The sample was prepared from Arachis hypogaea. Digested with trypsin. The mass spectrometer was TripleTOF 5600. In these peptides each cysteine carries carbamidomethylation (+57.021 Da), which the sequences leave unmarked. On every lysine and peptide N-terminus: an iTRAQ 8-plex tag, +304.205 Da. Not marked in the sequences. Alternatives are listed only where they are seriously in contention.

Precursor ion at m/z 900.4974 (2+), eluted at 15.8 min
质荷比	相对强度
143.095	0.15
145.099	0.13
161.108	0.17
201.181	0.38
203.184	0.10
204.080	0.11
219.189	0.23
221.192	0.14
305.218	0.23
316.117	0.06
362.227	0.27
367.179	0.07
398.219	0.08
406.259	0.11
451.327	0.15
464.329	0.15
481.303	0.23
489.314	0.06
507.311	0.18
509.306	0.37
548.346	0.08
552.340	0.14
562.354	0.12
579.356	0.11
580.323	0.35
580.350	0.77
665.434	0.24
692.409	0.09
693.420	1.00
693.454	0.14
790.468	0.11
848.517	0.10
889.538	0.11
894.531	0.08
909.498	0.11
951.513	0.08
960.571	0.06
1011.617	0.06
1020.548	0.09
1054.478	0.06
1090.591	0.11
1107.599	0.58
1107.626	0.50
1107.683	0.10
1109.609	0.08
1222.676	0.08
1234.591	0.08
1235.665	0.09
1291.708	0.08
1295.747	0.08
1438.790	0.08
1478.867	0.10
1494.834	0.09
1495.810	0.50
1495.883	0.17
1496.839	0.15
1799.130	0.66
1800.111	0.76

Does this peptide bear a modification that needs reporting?
Nope.

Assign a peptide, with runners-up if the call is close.
GFAIPTESQNK, probability 0.99

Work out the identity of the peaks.
362.227: b1; 451.327: y1; 481.303: a2; 509.306: b2; 552.340: a3; 580.350: b3; 665.434: a4; 693.420: b4; 790.468: b5; 909.498: y5; 1020.548: b7; 1107.599: b8; 1235.665: b9; 1291.708: y9; 1438.790: y10

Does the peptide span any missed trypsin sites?
No missed cleavages.

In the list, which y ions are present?
y1, y5, y9 and y10.

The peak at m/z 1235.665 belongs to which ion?
m/z 1235.665, ion b9, the first 9 residues (GFAIPTESQ), charge 1+.